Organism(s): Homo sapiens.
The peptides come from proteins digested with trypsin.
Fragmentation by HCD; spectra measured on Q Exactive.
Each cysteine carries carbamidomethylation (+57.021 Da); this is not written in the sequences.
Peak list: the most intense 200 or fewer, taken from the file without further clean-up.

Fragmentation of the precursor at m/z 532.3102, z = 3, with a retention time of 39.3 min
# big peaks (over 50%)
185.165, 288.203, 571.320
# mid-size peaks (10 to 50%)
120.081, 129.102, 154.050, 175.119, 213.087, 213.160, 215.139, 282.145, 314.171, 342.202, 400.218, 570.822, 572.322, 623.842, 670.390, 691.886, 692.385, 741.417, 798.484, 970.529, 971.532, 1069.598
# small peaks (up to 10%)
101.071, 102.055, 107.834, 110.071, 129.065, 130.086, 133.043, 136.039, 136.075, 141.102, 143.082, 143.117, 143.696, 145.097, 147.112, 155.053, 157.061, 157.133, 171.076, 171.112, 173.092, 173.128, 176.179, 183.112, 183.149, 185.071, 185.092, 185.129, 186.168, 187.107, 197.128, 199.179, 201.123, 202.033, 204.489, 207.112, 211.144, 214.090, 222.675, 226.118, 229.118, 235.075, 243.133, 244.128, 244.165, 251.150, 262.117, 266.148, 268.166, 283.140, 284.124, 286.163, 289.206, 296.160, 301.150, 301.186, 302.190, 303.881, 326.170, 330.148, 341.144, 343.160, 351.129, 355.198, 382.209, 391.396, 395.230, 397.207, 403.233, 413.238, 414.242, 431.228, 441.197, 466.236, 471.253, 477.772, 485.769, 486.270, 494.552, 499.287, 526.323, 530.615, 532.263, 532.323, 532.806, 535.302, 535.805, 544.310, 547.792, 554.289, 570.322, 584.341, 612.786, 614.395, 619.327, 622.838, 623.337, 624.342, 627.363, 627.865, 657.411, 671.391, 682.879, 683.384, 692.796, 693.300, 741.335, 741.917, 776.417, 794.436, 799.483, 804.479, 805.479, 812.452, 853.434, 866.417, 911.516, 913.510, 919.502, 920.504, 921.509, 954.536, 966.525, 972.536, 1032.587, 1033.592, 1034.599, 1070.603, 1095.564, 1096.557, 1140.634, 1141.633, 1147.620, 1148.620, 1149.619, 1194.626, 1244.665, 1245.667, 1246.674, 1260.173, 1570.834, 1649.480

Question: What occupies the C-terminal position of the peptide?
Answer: Arginine, written R.

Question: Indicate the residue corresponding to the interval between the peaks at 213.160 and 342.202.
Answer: For a gap of 129.042, the match is glutamate (E), with residue mass 129.043.

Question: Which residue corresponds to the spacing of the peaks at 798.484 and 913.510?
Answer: They sit 115.026 apart, and that matches aspartate (D) (residue mass 115.027).

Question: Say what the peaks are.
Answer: y1 +R at 175.119, y2 +I at 288.203, y3 +D at 403.233, y5 +PA at 571.320, y5²⁺ at 286.163, y6 +V at 670.390, y7 +K at 798.484, y8 +D at 913.510, y9 +G at 970.529, y9²⁺ at 485.769, y10 +V at 1069.598, y10²⁺ at 535.302, y11 +A at 1140.634, y11²⁺ at 570.822, y12²⁺ +I at 627.363, y13²⁺ +E at 691.886, y14²⁺ +V at 741.417, b2 +IV at 213.160, b3 +E at 342.202, b5 +IA at 526.323, y5-NH3 at 554.289, y13-H2O²⁺ at 682.879, a2 at 185.165, AV-CO internal at 143.117, IA-CO internal at 157.133, AV internal at 171.112, IA internal at 185.129, VP internal at 197.128, VE-CO internal at 201.123, EI-CO internal at 215.139, VE internal at 229.118, EI internal at 243.133, DK internal at 244.128, VPA internal at 268.166, PAD internal at 284.124, EIA-H2O internal at 296.160, GDK internal at 301.150, EIA internal at 314.171, AVGD internal at 343.160, PADI internal at 397.207, VGDK internal at 400.218, VEIA internal at 413.238, imm. E at 102.055, a2 13C at 186.168, y2 13C at 289.206, VEIA internal 13C at 414.242, y10²⁺ 13C at 535.805, y5 13C at 572.322, y12²⁺ 13C at 627.865, y6 13C at 671.391, y13-H2O²⁺ 13C at 683.384, y13²⁺ 13C at 692.385, y14²⁺ 13C at 741.917, y7 13C at 799.483, y9 13C at 971.532, y9 13C2 at 972.536, y10 13C at 1070.603, y11 13C at 1141.633

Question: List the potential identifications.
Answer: IVEIAVGDKVPADIR 0.99